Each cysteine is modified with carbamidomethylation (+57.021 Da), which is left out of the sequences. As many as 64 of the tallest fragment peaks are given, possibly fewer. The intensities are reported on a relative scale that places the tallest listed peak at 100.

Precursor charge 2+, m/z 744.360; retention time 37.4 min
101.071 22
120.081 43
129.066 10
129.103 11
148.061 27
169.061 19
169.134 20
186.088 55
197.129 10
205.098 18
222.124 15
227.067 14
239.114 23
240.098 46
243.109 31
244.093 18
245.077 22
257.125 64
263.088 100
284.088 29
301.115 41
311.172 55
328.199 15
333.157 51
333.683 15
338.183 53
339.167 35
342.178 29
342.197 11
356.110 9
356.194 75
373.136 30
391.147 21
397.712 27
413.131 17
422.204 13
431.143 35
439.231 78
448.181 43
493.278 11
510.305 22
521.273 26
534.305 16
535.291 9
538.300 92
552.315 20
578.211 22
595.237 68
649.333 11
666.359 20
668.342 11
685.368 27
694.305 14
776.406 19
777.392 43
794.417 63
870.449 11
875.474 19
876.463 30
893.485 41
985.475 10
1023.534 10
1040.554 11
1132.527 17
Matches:
* QQVPVNQVFGQDE - confident
Elemental formula: C64H98N18O23 | Intensity explained: 85%
Annotation:
101.071 22 a1
120.081 43 imm(F)
129.066 10 none
129.103 11 none
148.061 27 y1
169.061 19 none
169.134 20 int(VP-CO)
186.088 55 int(GQ)
197.129 10 int(VP)
205.098 18 int(FG)
222.124 15 none
227.067 14 none
239.114 23 b2-H2O
240.098 46 b2-NH3
243.109 31 int(NQ)
244.093 18 int(QD)
245.077 22 y2-H2O
257.125 64 b2
263.088 100 y2
284.088 29 none
301.115 41 int(GQD)
311.172 55 int(PVN)
328.199 15 a3
333.157 51 int(FGQ)
333.683 15 none
338.183 53 b3-H2O
339.167 35 b3-NH3
342.178 29 int(VNQ)
342.197 11 none
356.110 9 none
356.194 75 b3
373.136 30 y3-H2O
391.147 21 y3
397.712 27 none
413.131 17 none
422.204 13 none
431.143 35 y4-NH3
439.231 78 int(PVNQ)
448.181 43 int(FGQD)
493.278 11 none
510.305 22 none
521.273 26 none
534.305 16 b5-H2O
535.291 9 b5-NH3
538.300 92 int(PVNQV)
552.315 20 b5
578.211 22 y5-NH3
595.237 68 y5
649.333 11 b6-NH3
666.359 20 b6
668.342 11 none
685.368 27 int(PVNQVF)
694.305 14 y6
776.406 19 b7-H2O
777.392 43 b7-NH3
794.417 63 b7
870.449 11 none
875.474 19 b8-H2O
876.463 30 b8-NH3
893.485 41 b8
985.475 10 none
1023.534 10 b9-NH3
1040.554 11 b9
1132.527 17 y10

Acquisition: The origin of the sample is Homo sapiens. Recorded for this sample: material: cell lysate affinity pull-down; extract: anti-HA pull-down. Proteins were cut into peptides with Glu-C. Spectra were acquired by HCD fragmentation; the instrument was Orbitrap Fusion Lumos.